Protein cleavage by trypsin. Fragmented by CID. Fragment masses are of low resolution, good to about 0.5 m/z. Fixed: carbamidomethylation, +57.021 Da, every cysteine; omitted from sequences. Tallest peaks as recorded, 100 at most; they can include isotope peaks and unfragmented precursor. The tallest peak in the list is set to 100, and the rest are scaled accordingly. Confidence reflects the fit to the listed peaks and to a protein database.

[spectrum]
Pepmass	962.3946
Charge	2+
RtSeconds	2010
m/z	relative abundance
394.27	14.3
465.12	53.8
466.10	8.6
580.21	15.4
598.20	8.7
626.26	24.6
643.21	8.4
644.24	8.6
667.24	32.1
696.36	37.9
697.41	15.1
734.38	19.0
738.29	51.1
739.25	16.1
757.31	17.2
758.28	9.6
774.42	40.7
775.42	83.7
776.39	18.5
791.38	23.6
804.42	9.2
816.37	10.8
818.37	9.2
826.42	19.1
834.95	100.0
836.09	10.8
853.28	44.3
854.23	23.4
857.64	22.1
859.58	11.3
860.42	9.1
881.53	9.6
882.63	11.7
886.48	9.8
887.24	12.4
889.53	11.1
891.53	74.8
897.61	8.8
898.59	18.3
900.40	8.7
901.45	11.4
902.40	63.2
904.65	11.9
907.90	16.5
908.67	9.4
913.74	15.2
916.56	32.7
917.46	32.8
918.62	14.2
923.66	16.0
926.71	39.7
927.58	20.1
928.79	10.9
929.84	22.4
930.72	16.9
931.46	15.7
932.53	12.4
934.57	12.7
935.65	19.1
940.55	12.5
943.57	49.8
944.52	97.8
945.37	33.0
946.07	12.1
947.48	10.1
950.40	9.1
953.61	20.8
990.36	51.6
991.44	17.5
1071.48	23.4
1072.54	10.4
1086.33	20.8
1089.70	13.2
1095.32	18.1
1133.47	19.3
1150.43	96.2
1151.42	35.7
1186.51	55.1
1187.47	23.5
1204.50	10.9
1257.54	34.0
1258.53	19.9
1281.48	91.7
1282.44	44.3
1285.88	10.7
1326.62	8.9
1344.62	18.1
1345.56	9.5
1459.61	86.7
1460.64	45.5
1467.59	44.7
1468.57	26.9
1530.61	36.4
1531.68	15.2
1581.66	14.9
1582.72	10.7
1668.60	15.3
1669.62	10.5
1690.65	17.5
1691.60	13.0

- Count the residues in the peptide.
  Peptide length = 17 residues.

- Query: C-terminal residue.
  K = lysine.

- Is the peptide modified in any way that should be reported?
  Nope.

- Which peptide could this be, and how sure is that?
  AAISNWMCHDASDACSK
Posterior probability: 99%

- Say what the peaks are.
  - y3, 394.27
- y4, 465.12
- y5, 580.21
- y6, 667.24
- y7, 738.29
- y8, 853.28
- y9, 990.36
- y10, 1150.43
- y11, 1281.48
- y12, 1467.59
- y12²⁺, 734.38
- y13, 1581.66
- y13²⁺, 791.38
- y14, 1668.60
- y14²⁺, 834.95
- y15²⁺, 891.53
- b6, 643.21
- b7, 774.42
- b9, 1071.48
- b10, 1186.51
- b11, 1257.54
- b12, 1344.62
- b13, 1459.61
- b14, 1530.61
- b15, 1690.65
- b6-NH3, 626.26
- b7-NH3, 757.31
- b12-H2O, 1326.62
- prec-H2O²⁺, 953.61
- y4 M+1, 466.10
- y7 M+1, 739.25
- b7-NH3 M+1, 758.28
- y8 M+1, 854.23
- y9 M+1, 991.44
- b9 M+1, 1072.54
- y10 M+1, 1151.42
- b10 M+1, 1187.47
- b11 M+1, 1258.53
- y11 M+1, 1282.44
- b12 M+1, 1345.56
- b13 M+1, 1460.64
- y12 M+1, 1468.57
- b14 M+1, 1531.68
- y13 M+1, 1582.72
- y14 M+1, 1669.62
- b15 M+1, 1691.60

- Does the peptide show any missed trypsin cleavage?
  Zero.

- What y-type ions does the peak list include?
  y3, y4, y5, y6, y7, y8, y9, y10, y11, y12, y13, y14 and y15.

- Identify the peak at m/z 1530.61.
  m/z 1530.61 represents b14, namely the first 14 residues (AAISNWMCHDASDA), charge 1+.